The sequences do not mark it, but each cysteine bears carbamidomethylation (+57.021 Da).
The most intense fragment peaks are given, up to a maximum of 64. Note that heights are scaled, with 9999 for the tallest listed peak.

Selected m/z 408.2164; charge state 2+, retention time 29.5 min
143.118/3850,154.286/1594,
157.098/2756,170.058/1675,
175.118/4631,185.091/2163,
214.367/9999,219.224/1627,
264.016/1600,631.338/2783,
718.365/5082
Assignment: PSIDIDR - 95%
Chemical formula: C34H58N10O13
Intensity explained: 46%
Backbone bonds with an ion: 3 of 6
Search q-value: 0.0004
Neutral mass: 814.418 Da
Stretches of unproven order: I3-D6
Fragment assignments:
143.118/3850 [n/a],154.286/1594 [n/a],
157.098/2756 [a(2)],170.058/1675 [n/a],
175.118/4631 [y(1)],185.091/2163 [b(2)],
214.367/9999 [n/a],219.224/1627 [n/a],
264.016/1600 [n/a],631.338/2783 [y(5)],
718.365/5082 [y(6)]

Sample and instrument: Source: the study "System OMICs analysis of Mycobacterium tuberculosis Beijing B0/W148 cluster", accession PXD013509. In terms of species, the sample is from Mycobacterium tuberculosis. Conditions of this sample: material: cells; medium: Middlebrook 7H9 with OADC; extract: whole-cell lysate, in-gel trypsin digest. Proteolysis was carried out with trypsin. MS used: Q Exactive.